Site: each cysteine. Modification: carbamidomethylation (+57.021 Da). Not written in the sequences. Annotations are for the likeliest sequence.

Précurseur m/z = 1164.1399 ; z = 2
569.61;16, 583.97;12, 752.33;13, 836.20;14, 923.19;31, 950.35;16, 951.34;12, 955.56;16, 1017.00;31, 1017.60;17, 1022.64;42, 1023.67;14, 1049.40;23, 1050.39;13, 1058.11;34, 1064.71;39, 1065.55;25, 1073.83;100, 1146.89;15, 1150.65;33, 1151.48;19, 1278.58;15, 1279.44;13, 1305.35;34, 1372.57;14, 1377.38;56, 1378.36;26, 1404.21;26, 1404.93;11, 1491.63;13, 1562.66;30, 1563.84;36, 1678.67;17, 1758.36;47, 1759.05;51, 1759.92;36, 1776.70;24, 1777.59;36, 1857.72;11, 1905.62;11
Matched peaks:
* 836.20 = y7
* 950.35 = y8
* 1049.40 = y9
* 1305.35 = y11
* 1404.21 = y12
* 1857.72 = y17
* 1058.11 = y19 2+
* 923.19 = b9
* 1022.64 = b10
* 1150.65 = b11
* 1278.58 = b12
* 1377.38 = b13
* 1491.63 = b14
* 1562.66 = b15
* 1776.70 = b17
* 1017.00 = b19 2+
* 951.34 = y8 isotope
* 1023.67 = b10 isotope
* 1050.39 = y9 isotope
* 1151.48 = b11 isotope
* 1279.44 = b12 isotope
* 1378.36 = b13 isotope
Shortlist: {"VLEKVPSAVVQQVNADVQQLY": "99%"}
Mods: none; Precursor error: +5.1 ppm; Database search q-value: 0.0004; Source protein: V-type ATP synthase subunit I (CLNEO_23330, A0A136WDI5); Residues: 184-204; Protein's organism: Anaerotignum neopropionicum; Measured neutral mass: 2326.265 Da; Specificity: one end was not made by the enzyme

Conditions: Organisms in this study: Acetobacterium wieringae and Anaerotignum neopropionicum DSM 3847. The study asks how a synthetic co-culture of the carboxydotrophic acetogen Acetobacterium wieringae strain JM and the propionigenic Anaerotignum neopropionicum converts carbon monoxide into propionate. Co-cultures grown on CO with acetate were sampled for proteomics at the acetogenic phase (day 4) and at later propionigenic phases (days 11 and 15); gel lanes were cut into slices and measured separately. Experimental condition: strain: Acetobacterium wieringae strain JM + Anaerotignum neopropionicum DSM 3847; material: cell pellet; treatment: carbon monoxide with 20 mM acetate; medium: basal medium with 1 mM formate, 0.1 g/L yeast extract, 20 mM acetate, CO/N2/CO2 (50:30:20) headspace; time: day 15; extract: SDS lysate, in-gel trypsin digest; fraction: gel slice 1. Proteolytic enzyme: trypsin. MS instrument: LTQ Orbitrap | fragmentation: CID. The fragment scans are low resolution (about ±0.5 m/z).